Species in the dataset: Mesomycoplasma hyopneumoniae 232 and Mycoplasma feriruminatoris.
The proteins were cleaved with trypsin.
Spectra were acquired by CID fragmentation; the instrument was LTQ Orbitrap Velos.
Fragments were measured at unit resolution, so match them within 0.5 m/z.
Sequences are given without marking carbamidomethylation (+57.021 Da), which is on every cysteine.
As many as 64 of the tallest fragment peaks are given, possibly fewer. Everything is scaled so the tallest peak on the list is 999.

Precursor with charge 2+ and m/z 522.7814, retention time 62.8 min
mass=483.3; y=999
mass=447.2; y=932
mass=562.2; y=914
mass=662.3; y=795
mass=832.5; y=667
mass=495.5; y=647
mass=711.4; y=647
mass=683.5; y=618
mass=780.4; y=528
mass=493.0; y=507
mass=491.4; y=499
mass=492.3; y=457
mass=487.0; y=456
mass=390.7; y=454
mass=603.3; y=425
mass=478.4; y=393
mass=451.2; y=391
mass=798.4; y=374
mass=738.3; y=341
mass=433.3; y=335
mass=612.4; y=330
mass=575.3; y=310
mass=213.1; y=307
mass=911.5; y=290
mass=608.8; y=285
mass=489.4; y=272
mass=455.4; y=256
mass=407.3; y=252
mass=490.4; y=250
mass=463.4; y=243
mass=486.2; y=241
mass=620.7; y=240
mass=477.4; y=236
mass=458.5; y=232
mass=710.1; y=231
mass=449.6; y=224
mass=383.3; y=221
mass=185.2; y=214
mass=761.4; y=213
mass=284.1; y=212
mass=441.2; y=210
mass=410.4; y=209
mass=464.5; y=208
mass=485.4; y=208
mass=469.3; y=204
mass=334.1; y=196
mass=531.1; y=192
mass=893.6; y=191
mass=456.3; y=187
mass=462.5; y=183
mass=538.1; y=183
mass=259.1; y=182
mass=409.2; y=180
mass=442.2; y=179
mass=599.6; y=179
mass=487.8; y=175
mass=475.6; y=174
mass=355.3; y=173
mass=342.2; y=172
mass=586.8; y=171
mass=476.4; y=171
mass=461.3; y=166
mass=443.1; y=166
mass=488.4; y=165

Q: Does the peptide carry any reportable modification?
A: No, nothing to report.

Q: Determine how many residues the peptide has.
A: The peptide is 11 residues long.

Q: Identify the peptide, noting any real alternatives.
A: LVAAGAEVSID - 99%

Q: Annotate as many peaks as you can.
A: b6 = 483.3; y5 = 562.2; y9 = 832.5; b8 = 711.4; b9-18 = 780.4; b9 = 798.4; y4 = 433.3; b7 = 612.4; b2 = 213.1; b10 = 911.5; a2 = 185.2; y8 = 761.4; b3 = 284.1; y3 = 334.1; b10-18 = 893.6; b4 = 355.3

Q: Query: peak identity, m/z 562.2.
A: The ion y5 accounts for m/z 562.2: the last 5 residues (EVSID), charge 1+.